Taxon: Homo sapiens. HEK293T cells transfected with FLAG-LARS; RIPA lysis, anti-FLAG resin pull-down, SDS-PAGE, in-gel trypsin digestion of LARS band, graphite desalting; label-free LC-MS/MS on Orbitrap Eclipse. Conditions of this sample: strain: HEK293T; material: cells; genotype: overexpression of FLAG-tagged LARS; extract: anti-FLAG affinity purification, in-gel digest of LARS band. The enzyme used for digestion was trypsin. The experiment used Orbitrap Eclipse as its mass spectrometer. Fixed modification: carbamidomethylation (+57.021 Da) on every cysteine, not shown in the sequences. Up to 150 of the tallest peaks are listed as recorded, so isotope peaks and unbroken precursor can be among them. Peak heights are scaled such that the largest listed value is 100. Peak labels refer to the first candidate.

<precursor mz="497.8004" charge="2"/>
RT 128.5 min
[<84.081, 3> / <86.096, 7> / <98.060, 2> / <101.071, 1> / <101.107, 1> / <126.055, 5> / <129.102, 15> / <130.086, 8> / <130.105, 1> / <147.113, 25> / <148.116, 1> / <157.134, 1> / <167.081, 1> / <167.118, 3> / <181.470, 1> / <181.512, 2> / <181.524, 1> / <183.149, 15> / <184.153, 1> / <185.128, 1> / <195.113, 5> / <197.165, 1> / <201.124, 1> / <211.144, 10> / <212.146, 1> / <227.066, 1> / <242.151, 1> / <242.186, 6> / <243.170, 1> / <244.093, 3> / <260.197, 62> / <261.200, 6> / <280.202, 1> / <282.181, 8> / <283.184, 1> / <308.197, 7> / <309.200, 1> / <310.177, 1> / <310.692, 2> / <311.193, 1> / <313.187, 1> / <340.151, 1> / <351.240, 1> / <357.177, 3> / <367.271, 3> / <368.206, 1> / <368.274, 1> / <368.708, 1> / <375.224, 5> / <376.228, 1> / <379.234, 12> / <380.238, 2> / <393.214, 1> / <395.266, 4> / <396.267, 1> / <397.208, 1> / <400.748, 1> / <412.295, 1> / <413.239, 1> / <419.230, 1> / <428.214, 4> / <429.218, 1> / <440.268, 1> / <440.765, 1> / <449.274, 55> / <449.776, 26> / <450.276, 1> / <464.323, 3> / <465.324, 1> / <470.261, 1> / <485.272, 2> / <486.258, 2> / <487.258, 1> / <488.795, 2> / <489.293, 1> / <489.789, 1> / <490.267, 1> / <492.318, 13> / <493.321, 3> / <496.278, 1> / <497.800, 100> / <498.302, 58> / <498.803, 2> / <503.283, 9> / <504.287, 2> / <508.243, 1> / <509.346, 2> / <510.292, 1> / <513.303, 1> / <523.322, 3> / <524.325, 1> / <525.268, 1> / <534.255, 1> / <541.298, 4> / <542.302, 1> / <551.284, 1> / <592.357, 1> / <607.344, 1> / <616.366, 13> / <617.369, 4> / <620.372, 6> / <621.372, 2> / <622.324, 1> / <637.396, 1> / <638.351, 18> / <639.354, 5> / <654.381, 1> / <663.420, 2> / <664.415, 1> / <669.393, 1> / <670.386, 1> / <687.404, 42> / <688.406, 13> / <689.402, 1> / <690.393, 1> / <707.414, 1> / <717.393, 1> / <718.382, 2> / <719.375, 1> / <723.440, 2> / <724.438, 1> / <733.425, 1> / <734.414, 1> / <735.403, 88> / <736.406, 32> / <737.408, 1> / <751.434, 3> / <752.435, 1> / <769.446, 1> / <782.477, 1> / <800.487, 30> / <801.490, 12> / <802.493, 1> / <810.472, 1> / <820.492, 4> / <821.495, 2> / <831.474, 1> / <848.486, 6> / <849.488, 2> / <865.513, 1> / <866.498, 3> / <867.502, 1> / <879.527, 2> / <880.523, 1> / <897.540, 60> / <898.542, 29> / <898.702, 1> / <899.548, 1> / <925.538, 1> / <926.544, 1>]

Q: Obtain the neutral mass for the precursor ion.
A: 993.586 Da, which is the difference m/z − 1.00728 multiplied by 2.

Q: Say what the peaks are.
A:
K-NH3 immonium: 84.081
L/I immonium: 86.096
Q immonium: 101.071
K immonium: 101.107
y1-H2O: 129.102
y1-NH3: 130.086
y1-H2O 13C: 130.105
y1: 147.113
y1 13C: 148.116
LA-CO internal: 157.134
a2: 167.118
PL-CO internal: 183.149
PL-CO internal 13C: 184.153
LA internal: 185.128
b2: 195.113
PL internal: 211.144
PL internal 13C: 212.146
IQ internal: 242.151
y2-H2O: 242.186
y2-NH3: 243.170
QD internal: 244.093
y2: 260.197
y2 13C: 261.200
a3: 280.202
PLA internal: 282.181
PLA internal 13C: 283.184
b3: 308.197
b3 13C: 309.200
AIQ internal: 313.187
a4: 351.240
IQD internal: 357.177
y3: 375.224
y3 13C: 376.228
b4: 379.234
b4 13C: 380.238
PLAI internal: 395.266
PLAI internal 13C: 396.267
y7 2+: 400.748
AIQD internal: 428.214
AIQD internal 13C: 429.218
y8-H2O 2+: 440.268
y8 2+: 449.274
y8 2+ 13C: 449.776
y8 2+ 13C2: 450.276
a5: 464.323
a5 13C: 465.324
IQDL internal: 470.261
y4-H2O: 485.272
y4-NH3: 486.258
y4-NH3 13C: 487.258
parent-H2O 2+: 488.795
parent-H2O 2+ 13C: 489.293
parent-H2O 2+ 13C2: 489.789
b5: 492.318
b5 13C: 493.321
parent 2+: 497.800
parent 2+ 13C: 498.302
parent 2+ 13C2: 498.803
y4: 503.283
y4 13C: 504.287
PLAIQ internal: 523.322
PLAIQ internal 13C: 524.325
y5: 616.366
y5 13C: 617.369
b6: 620.372
b6 13C: 621.372
PLAIQD internal: 638.351
PLAIQD internal 13C: 639.354
y6-H2O: 669.393
y6: 687.404
y6 13C: 688.406
a7: 707.414
b7-H2O: 717.393
b7-NH3: 718.382
b7: 735.403
b7 13C: 736.406
b7 13C2: 737.408
y7-H2O: 782.477
y7: 800.487
y7 13C: 801.490
y7 13C2: 802.493
a8: 820.492
a8 13C: 821.495
b8: 848.486
b8 13C: 849.488
y8-H2O: 879.527
y8-H2O 13C: 880.523
y8: 897.540
y8 13C: 898.542
y8 13C2: 899.548

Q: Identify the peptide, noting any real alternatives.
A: PPLAIQDLK
Confidence: 99%

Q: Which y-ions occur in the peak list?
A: y1, y2, y3, y4, y5, y6, y7 and y8.